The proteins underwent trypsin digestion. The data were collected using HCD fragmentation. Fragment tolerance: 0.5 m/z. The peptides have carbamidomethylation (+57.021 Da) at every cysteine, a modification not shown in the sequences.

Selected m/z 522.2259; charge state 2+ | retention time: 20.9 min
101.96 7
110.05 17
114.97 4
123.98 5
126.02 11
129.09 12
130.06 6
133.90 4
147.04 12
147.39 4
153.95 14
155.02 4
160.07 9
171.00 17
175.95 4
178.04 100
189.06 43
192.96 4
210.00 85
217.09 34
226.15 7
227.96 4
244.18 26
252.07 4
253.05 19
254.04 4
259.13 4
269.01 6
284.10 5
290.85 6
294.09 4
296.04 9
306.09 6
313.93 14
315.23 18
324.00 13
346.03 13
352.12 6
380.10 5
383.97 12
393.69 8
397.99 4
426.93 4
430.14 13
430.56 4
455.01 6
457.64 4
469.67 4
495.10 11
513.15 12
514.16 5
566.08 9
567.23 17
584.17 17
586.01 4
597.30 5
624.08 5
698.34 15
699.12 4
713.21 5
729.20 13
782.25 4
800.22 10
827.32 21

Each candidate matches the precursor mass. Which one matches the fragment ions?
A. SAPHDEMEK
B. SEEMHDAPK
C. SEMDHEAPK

It is B, SEEMHDAPK. Ion matches (b and y): 2 for A, 12 for B and 8 for C.

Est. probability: 99%
Ions assigned: 147.04 = y1; 244.18 = y2; 315.23 = y3; 430.14 = y4; 567.23 = y5; 284.10 = y5++; 698.34 = y6; 827.32 = y7; 217.09 = b2; 346.03 = b3; 729.20 = b6; 800.22 = b7; 129.09 = y1-H2O; 226.15 = y2-H2O; 782.25 = b7-H2O; 189.06 = a2; 513.15 = parent-H2O++; 110.05 = H immonium